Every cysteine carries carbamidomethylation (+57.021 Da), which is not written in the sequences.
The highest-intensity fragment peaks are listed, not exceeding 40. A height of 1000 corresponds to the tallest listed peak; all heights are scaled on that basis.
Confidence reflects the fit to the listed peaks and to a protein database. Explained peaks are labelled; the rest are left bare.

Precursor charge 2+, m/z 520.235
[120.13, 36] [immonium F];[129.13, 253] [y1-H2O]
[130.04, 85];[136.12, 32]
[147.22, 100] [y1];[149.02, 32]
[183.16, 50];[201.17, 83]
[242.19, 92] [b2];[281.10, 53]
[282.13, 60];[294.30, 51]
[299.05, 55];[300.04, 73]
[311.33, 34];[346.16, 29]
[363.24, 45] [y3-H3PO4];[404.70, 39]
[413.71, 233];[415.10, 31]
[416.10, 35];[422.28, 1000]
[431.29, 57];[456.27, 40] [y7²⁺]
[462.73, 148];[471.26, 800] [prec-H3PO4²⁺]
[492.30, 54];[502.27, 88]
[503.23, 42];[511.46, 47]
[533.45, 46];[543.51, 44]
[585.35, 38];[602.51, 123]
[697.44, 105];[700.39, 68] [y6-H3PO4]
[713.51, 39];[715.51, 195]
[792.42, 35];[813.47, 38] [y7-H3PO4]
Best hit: KIVAS[+79.9663]FS[+79.9663]K
Estimated confidence: confident, 98%
Mods: phosphorylation on S5 and phosphorylation on S7
Formula: C41H72N10O17P2
Calculated mass: 1038.4552 Da
Protein's organism: Homo sapiens
Neutral mass: 1038.455 Da
Residues whose order the peaks leave open: V3-S7

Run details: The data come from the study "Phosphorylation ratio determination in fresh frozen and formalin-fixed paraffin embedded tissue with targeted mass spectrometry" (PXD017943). Sampled organism(s): Homo sapiens. Run on Orbitrap Fusion Lumos. Fragment masses are of low resolution, good to about 0.5 m/z.